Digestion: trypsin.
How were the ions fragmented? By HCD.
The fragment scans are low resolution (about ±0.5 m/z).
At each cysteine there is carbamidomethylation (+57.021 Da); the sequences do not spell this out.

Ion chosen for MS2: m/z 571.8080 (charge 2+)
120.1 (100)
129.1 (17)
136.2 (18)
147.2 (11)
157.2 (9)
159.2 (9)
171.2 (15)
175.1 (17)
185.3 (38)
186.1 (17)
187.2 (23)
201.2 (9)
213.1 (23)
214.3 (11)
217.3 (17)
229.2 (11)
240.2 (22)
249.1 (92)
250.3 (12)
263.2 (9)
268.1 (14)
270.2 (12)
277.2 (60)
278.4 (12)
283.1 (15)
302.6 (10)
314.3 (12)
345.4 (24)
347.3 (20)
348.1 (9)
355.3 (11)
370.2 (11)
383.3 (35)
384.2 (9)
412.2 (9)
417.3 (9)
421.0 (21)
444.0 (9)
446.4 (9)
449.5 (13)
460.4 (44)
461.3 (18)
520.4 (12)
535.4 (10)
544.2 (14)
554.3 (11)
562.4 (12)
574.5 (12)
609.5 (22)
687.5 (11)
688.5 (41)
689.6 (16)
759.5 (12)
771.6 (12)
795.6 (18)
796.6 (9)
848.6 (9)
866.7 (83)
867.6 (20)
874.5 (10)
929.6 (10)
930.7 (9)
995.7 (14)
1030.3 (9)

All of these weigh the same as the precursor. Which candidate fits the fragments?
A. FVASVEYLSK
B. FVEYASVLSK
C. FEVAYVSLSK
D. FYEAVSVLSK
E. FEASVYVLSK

Choose E, FEASVYVLSK. Totals of matched b and y ions: 4 for A, 7 for B, 7 for C, 5 for D and 9 for E.

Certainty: 0.99
Peak labels: 136.2 -> Y immonium; 147.2 -> y1; 217.3 -> y2-17; 249.1 -> a2; 277.2 -> b2; 347.3 -> y3; 417.3 -> b4-18; 446.4 -> y4; 609.5 -> y5; 795.6 -> y7; 796.6 -> y7 M+1; 866.7 -> y8; 867.6 -> y8 M+1; 995.7 -> y9